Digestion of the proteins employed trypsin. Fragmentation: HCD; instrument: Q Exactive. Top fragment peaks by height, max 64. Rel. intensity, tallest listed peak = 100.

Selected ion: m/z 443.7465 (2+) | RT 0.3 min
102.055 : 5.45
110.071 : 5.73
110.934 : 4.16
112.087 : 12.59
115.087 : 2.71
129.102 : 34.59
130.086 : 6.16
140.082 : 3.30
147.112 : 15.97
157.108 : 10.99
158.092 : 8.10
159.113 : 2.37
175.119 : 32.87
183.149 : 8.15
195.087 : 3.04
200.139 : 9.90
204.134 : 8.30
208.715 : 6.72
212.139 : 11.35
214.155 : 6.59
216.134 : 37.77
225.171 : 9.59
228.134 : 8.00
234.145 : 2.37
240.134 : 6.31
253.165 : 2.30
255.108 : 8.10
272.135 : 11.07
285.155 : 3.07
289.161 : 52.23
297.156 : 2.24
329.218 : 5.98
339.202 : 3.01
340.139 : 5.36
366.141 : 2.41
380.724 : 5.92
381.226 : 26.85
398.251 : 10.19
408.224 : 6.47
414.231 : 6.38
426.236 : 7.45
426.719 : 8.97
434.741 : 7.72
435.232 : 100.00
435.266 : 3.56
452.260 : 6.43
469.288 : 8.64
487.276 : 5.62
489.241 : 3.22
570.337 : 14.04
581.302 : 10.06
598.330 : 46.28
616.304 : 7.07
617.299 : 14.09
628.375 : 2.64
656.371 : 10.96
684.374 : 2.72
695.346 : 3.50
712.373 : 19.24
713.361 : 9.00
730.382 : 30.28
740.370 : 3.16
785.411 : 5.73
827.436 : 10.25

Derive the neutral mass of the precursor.
The calculation (m/z − 1.00728) × 2 returns 885.478 Da.

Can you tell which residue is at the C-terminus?
R, arginine.

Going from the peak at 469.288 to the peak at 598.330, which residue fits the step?
They sit 129.042 apart, and that matches glutamate (E) (residue mass 129.043).

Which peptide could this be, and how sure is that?
- RLQAENR (99%)

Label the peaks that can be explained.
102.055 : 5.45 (imm. E)
110.071 : 5.73 (unassigned)
110.934 : 4.16 (unassigned)
112.087 : 12.59 (imm. R-NH3)
115.087 : 2.71 (unassigned)
129.102 : 34.59 (unassigned)
130.086 : 6.16 (unassigned)
140.082 : 3.30 (unassigned)
147.112 : 15.97 (unassigned)
157.108 : 10.99 (y1-H2O)
158.092 : 8.10 (y1-NH3)
159.113 : 2.37 (unassigned)
175.119 : 32.87 (y1)
183.149 : 8.15 (unassigned)
195.087 : 3.04 (unassigned)
200.139 : 9.90 (unassigned)
204.134 : 8.30 (unassigned)
208.715 : 6.72 (unassigned)
212.139 : 11.35 (unassigned)
214.155 : 6.59 (unassigned)
216.134 : 37.77 (unassigned)
225.171 : 9.59 (unassigned)
228.134 : 8.00 (unassigned)
234.145 : 2.37 (unassigned)
240.134 : 6.31 (unassigned)
253.165 : 2.30 (b2-NH3)
255.108 : 8.10 (unassigned)
272.135 : 11.07 (y2-NH3)
285.155 : 3.07 (unassigned)
289.161 : 52.23 (y2)
297.156 : 2.24 (unassigned)
329.218 : 5.98 (unassigned)
339.202 : 3.01 (unassigned)
340.139 : 5.36 (unassigned)
366.141 : 2.41 (unassigned)
380.724 : 5.92 (unassigned)
381.226 : 26.85 (b3-NH3)
398.251 : 10.19 (b3)
408.224 : 6.47 (unassigned)
414.231 : 6.38 (unassigned)
426.236 : 7.45 (unassigned)
426.719 : 8.97 (unassigned)
434.741 : 7.72 (p-H2O++)
435.232 : 100.00 (p-NH3++)
435.266 : 3.56 (unassigned)
452.260 : 6.43 (b4-NH3)
469.288 : 8.64 (b4)
487.276 : 5.62 (unassigned)
489.241 : 3.22 (y4)
570.337 : 14.04 (a5)
581.302 : 10.06 (b5-NH3)
598.330 : 46.28 (b5)
616.304 : 7.07 (unassigned)
617.299 : 14.09 (y5)
628.375 : 2.64 (unassigned)
656.371 : 10.96 (unassigned)
684.374 : 2.72 (a6)
695.346 : 3.50 (b6-NH3)
712.373 : 19.24 (b6)
713.361 : 9.00 (y6-NH3)
730.382 : 30.28 (y6)
740.370 : 3.16 (unassigned)
785.411 : 5.73 (unassigned)
827.436 : 10.25 (unassigned)

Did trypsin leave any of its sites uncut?
1, after R1.

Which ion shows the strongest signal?
m/z 435.232 is assigned as p-NH3++, that is, the whole peptide after loss of ammonia.